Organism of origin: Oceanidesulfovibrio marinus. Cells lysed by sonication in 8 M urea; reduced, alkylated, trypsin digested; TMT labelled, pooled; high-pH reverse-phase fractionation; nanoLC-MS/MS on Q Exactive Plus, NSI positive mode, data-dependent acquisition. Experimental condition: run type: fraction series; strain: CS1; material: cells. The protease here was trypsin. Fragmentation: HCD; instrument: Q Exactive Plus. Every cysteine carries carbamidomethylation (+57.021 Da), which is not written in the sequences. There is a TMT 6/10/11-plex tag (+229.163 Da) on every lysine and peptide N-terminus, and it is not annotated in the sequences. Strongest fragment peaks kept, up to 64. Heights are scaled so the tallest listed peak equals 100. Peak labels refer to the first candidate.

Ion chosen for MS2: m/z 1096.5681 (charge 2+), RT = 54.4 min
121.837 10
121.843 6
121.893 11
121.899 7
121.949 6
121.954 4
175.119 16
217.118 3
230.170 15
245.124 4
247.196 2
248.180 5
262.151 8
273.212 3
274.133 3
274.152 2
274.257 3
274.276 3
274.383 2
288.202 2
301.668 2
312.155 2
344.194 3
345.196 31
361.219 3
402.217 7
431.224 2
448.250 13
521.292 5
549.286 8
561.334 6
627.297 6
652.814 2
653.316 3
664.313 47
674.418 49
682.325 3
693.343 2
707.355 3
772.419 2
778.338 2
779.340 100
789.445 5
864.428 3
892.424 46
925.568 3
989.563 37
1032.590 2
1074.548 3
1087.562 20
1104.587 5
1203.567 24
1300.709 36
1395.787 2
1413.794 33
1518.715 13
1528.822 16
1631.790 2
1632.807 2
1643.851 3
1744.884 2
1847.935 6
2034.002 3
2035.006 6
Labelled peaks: 175.119 y1, 230.170 whole tag, 245.124 y2-NH3, 262.151 y2, 312.155 PVD internal, 344.194 y3-NH3, 345.196 b1, 361.219 y3, 402.217 b2, 431.224 y4-NH3, 448.250 y4, 521.292 a3, 549.286 b3, 561.334 y5, 627.297 PVDTVD internal, 664.313 b4, 674.418 y6, 772.419 y7-NH3, 779.340 b5, 789.445 y7, 864.428 a6, 892.424 b6, 989.563 y9, 1087.562 precursor-H2O++, 1104.587 y10, 1203.567 b9, 1300.709 y12, 1395.787 y13-H2O, 1413.794 y13, 1518.715 b12, 1528.822 y14, 1631.790 b13, 1632.807 b13 M+1, 1643.851 y15, 1744.884 b14, 1847.935 y17
Plausible peptides:
#1 DGFDDLPVDTVDIISVSR [99%]
PTMs: only the fixed ones; Molecular formula: C93[13C]4H155N22[15N]O34; Intensity explained: 85%; Bond coverage: 15 of 17; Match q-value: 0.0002; From protein: Peptidyl-prolyl cis-trans isomerase (DQK91_15620, A0A6P1ZEP9); Protein's organism: Oceanidesulfovibrio marinus; Measured neutral mass: 2191.122 Da